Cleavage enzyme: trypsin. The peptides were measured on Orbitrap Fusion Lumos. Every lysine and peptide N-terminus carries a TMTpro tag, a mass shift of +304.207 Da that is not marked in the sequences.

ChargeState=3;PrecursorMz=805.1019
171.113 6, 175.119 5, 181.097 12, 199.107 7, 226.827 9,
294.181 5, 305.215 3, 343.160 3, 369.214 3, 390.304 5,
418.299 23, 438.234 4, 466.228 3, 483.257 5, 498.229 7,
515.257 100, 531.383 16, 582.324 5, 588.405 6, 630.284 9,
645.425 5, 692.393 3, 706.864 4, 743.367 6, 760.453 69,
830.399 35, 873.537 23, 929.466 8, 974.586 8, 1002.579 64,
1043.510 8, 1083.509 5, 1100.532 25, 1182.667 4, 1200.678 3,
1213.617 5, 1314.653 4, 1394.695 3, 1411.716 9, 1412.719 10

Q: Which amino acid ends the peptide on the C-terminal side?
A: Arginine (R).

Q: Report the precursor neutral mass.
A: Taking the proton mass 1.00728 off the m/z and then multiplying by 3 gives 2412.284 Da.

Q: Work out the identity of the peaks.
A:
m/z 171.113: internal LG
m/z 175.119: y1
m/z 181.097: internal PT-H2O
m/z 199.107: internal PT
m/z 305.215: tag ion
m/z 343.160: internal LGGD
m/z 369.214: internal PTLG
m/z 390.304: a1
m/z 418.299: b1
m/z 483.257: internal PTLGN
m/z 498.229: y4-NH3
m/z 515.257: y4
m/z 531.383: b2
m/z 582.324: internal PTLGNV
m/z 588.405: b3
m/z 630.284: y5
m/z 645.425: b4
m/z 743.367: y6
m/z 760.453: b5
m/z 830.399: y7
m/z 873.537: b6
m/z 929.466: y8
m/z 974.586: a7
m/z 1002.579: b7
m/z 1043.510: y9
m/z 1083.509: y10-NH3
m/z 1100.532: y10
m/z 1182.667: b9-H2O
m/z 1200.678: b9
m/z 1213.617: y11
m/z 1314.653: y12
m/z 1394.695: y13-NH3
m/z 1411.716: y13
m/z 1412.719: y13 isotope

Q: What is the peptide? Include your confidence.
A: ILGGDLEPTLGNVSLDPNER (prob. 99%)

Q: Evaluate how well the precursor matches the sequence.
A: The mass error is +0.7 ppm, as the calculated m/z is 805.1013.